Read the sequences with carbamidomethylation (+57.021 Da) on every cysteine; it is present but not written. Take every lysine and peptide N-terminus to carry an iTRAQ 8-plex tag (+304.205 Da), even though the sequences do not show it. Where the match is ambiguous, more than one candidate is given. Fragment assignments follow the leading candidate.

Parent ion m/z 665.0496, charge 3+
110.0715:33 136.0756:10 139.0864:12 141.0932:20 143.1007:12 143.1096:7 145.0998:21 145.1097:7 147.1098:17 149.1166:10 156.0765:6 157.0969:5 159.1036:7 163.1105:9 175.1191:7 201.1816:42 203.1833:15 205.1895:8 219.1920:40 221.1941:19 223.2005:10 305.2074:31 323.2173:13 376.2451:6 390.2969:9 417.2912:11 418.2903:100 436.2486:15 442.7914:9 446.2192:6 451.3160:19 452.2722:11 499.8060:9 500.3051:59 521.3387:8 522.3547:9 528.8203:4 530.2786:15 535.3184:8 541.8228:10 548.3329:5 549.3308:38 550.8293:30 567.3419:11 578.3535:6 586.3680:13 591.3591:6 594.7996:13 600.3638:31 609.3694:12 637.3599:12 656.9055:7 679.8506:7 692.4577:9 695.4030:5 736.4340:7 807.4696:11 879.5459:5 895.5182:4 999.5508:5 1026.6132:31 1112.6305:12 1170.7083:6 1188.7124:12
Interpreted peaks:
y1: 451.32
y2: 522.35
y4: 692.46
b1: 376.25
b3: 637.36
b4: 736.43
b5: 807.47
b7^2: 530.28
b8^2: 594.80
b10^2: 679.85
a3: 609.37
immonium H: 110.07
Proposed sequence: AFNVAHDELGIAK
Confidence in the match: good
Chemical formula: C76[13C]14H145N23[15N]2O25
Calculated monoisotopic mass: 1992.1254 Da
Explained intensity: 16%
Bonds covered: 10 of 12
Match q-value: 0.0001
Neutral mass: 1992.127 Da
Specificity: one end was not made by the enzyme
Residues the ladder does not order: F2-N3, H6-D7

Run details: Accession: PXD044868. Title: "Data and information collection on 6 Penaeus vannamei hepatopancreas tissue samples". Organism(s): Penaeus vannamei. Sample details: material: hepatopancreas; treatment: white spot syndrome virus infection; time: 12 h post infection. Enzymatic digestion was performed using trypsin. Acquisition instrument: Q Exactive HF.